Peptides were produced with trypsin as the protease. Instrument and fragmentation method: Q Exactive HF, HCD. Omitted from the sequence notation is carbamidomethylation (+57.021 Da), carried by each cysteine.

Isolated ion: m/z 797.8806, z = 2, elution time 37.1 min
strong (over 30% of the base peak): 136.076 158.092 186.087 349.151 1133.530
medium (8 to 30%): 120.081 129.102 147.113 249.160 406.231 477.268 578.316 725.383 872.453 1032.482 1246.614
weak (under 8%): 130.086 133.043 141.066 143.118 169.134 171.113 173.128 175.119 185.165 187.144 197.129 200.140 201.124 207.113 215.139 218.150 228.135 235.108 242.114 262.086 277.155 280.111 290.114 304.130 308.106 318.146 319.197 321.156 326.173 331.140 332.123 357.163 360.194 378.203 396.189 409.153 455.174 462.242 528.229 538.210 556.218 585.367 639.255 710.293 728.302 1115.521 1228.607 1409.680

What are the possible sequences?
NAYLTCFFTASTAK
Match confidence: 99%

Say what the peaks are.
120.081 imm. F | 129.102 y1-H2O | 130.086 y1-NH3 | 133.043 imm. C(cam) | 136.076 imm. Y | 147.113 y1 | 158.092 a2 | 186.087 b2 | 187.144 internal LT-CO | 197.129 internal LT-H2O | 200.140 y2-H2O | 201.124 y2-NH3 | 207.113 internal AY-CO | 215.139 internal LT | 218.150 y2 | 235.108 internal AY | 249.160 internal YL-CO | 262.086 internal TC | 277.155 internal YL | 280.111 internal CF-CO | 308.106 internal CF | 319.197 y3 | 321.156 a3 | 331.140 b3-H2O | 332.123 b3-NH3 | 349.151 b3 | 360.194 internal YLT-H2O | 378.203 internal YLT | 396.189 internal FFT | 406.231 y4 | 409.153 internal TCF | 455.174 internal CFF | 477.268 y5 | 578.316 y6 | 725.383 y7 | 872.453 y8 | 1032.482 y9 | 1115.521 y10-H2O | 1133.530 y10 | 1228.607 y11-H2O | 1246.614 y11 | 1409.680 y12

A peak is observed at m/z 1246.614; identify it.
Ion y11 is the peak at m/z 1246.614: the last 11 residues (LTCFFTASTAK), charge 1+.

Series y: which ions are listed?
y1, y2, y3, y4, y5, y6, y7, y8, y9, y10, y11 and y12.

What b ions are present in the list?
b2 and b3.